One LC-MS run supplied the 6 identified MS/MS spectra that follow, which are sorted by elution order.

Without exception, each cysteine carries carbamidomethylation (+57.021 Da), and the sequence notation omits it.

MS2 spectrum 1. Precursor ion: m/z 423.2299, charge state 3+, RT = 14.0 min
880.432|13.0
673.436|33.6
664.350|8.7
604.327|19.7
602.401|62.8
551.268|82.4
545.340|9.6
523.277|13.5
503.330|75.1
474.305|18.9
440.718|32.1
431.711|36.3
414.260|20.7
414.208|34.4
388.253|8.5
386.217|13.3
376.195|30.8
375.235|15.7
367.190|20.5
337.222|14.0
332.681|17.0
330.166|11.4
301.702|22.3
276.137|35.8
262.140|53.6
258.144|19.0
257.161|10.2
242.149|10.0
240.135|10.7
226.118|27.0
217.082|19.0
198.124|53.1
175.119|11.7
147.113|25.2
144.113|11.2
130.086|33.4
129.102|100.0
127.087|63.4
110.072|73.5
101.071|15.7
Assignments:
- 147.11: y1
- 388.25: y3
- 604.33: y5
- 414.21: b3
- 551.27: b4
- 276.14: b4^2+
- 664.35: b5
- 332.68: b5^2+
- 376.20: b6^2+
- 880.43: b7
- 440.72: b7^2+
- 129.10: y1-H2O
- 130.09: y1-NH3
- 257.16: y2-H2O
- 258.14: y2-NH3
- 367.19: b6-H2O^2+
- 431.71: b7-H2O^2+
- 386.22: a3
- 217.08: internal-SE
- 242.15: internal-LQ
- 330.17: internal-ISE
- 101.07: Imm-Q
- 110.07: Imm-H
Peptide candidates:
1. RQEHISELQK [99%]
Elemental formula: C53H90N18O18
Protein match: Septin (DPMN_159526, A0A9D4IMX2)
Order taken from the database: R1-E3, L8-Q9

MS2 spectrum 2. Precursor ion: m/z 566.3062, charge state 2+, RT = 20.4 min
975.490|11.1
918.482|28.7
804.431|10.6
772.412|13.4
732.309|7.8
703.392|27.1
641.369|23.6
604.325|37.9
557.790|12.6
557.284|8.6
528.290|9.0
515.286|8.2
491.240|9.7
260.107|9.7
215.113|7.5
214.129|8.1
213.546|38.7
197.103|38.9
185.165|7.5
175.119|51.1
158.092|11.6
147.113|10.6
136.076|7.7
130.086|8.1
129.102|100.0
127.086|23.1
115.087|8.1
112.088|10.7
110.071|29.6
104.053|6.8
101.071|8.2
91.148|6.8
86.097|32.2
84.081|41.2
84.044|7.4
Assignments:
- 175.12: y1
- 491.24: y4
- 604.33: y5
- 703.39: y6
- 804.43: y7
- 918.48: y8
- 214.13: b2
- 528.29: b5
- 641.37: b6
- 772.41: b7
- 158.09: y1-NH3
- 215.11: y2-NH3
- 197.10: b2-NH3
- 557.79: prec-NH3^2+
- 260.11: internal-MQ
- 84.04: Imm-Q-NH3
- 86.10: Imm-L/I
- 101.07: Imm-Q
- 104.05: Imm-M
- 112.09: Imm-R-NH3
Peptide candidates:
1. GRNTVLMQGR [99%]
Elemental formula: C45H82N18O14S
Protein match: Large ribosomal subunit protein uL15/eL18 domain-containing protein (DPMN_035853, A0A9D4MBF6)
Order taken from the database: G1-R2, Q8-G9

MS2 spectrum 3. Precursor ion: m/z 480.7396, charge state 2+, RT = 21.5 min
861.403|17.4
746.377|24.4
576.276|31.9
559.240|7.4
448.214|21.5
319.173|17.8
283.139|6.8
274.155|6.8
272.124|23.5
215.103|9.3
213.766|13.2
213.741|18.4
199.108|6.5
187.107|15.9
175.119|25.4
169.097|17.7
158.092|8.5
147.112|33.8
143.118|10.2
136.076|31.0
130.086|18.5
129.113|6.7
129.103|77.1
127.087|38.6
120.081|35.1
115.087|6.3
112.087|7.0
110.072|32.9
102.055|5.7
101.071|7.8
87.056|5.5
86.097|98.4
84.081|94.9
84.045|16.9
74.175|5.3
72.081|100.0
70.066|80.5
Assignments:
- 175.12: y1
- 319.17: y3
- 448.21: y4
- 576.28: y5
- 746.38: y7
- 861.40: y8
- 215.10: b2
- 272.12: b3
- 158.09: y1-NH3
- 559.24: y5-NH3
- 187.11: a2
- 72.08: Imm-V
- 84.05: Imm-E-H2O
- 86.10: Imm-L/I
- 101.07: Imm-Q
- 102.06: Imm-E
- 112.09: Imm-R-NH3
- 129.11: Imm-R
Peptide candidates:
1. VDGLQESGR [99%]
Elemental formula: C38H65N13O16
Order taken from the database: S7-G8

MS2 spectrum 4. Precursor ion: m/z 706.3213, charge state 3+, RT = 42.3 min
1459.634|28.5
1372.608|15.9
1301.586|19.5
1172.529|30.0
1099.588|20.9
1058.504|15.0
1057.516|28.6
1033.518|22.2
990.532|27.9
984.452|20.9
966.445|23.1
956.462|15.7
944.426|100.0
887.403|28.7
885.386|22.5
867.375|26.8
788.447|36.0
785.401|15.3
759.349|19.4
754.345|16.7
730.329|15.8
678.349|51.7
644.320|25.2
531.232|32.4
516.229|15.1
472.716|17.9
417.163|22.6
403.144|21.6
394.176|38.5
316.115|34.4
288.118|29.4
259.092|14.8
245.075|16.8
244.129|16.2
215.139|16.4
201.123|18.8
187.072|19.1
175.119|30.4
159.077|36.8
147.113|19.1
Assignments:
- 147.11: y1
- 394.18: y3
- 531.23: y4
- 644.32: y5
- 759.35: y6
- 887.40: y8
- 944.43: y9
- 472.72: y9^2+
- 1057.52: y10
- 1172.53: y11
- 1301.59: y12
- 1372.61: y13
- 1459.63: y14
- 730.33: y14^2+
- 244.13: b3
- 159.08: internal-TG
- 187.07: internal-GE
- 245.08: internal-ED
- 259.09: internal-EE
- 288.12: internal-TGE
- 316.12: internal-GEE
- 403.14: internal-SAED
- 417.16: internal-TGEE
Peptide candidates:
1. AATGEEVSAEDLGGADLHCSK [99%]
Elemental formula: C85H137N25O36S
Protein match: methylcrotonoyl-CoA carboxylase (DPMN_115868, A0A9D4QTR7)
Order taken from the database: A1-T3, G4-V7, G14-A15, C19-S20

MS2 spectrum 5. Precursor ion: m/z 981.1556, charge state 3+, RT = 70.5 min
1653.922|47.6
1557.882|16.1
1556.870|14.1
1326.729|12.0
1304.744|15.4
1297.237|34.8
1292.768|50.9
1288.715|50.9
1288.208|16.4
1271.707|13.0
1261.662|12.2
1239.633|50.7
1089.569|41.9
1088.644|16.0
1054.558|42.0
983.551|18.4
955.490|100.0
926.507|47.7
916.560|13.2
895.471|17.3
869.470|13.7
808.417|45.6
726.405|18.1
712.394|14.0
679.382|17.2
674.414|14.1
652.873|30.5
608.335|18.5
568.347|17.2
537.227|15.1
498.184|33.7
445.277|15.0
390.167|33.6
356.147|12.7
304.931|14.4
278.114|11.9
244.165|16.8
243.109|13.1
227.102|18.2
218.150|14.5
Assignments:
- 218.15: y2
- 445.28: y4
- 608.34: y5
- 679.38: y6
- 808.42: y7
- 955.49: y8
- 1054.56: y9
- 1239.63: y11
- 712.39: b6
- 926.51: b8
- 1089.57: b9
Peptide candidates:
1. KPNVCLTLYGDGAANQGQVFEAYNIAK [90%]
Elemental formula: C130H201N35O41S
Protein match: pyruvate dehydrogenase (acetyl-transferring) (DPMN_043277, A0A9D4HXP1)
Order taken from the database: K1-L6, T7-L8, G10-Q16, G17-Q18, N24-I25, A26-K27

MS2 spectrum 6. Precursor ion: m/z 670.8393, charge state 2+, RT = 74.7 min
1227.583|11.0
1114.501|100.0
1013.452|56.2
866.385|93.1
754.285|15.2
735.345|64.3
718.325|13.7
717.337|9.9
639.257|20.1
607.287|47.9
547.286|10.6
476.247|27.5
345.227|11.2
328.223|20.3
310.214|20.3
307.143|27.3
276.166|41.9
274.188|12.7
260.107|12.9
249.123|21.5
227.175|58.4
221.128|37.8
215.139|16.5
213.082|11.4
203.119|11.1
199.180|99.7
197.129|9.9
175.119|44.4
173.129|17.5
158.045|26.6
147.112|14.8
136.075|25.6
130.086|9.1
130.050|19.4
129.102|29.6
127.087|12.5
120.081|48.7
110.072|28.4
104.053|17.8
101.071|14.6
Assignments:
- 175.12: y1
- 276.17: y2
- 476.25: y4
- 607.29: y5
- 735.35: y6
- 866.39: y7
- 1013.45: y8
- 1114.50: y9
- 1227.58: y10
- 227.18: b2
- 328.22: b3
- 717.34: y6-H2O
- 718.33: y6-NH3
- 310.21: b3-H2O
- 199.18: a2
- 197.13: internal-LT-H2O
- 215.14: internal-LT
- 221.13: internal-TF-CO
- 249.12: internal-TF
- 260.11: internal-MQ
- 101.07: Imm-Q
- 104.05: Imm-M
- 120.08: Imm-F
Peptide candidates:
1. LLTFMQMAETR [99%]
Elemental formula: C58H97N15O17S2
Protein match: Eukaryotic translation initiation factor 3 subunit M (DPMN_000778, A0A9D4MK79)
Order taken from the database: A8-E9

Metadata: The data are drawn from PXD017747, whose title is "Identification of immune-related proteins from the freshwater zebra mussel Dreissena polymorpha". The sample was sourced from Dreissena polymorpha. The digesting enzyme was trypsin. Spectra from Q Exactive HF.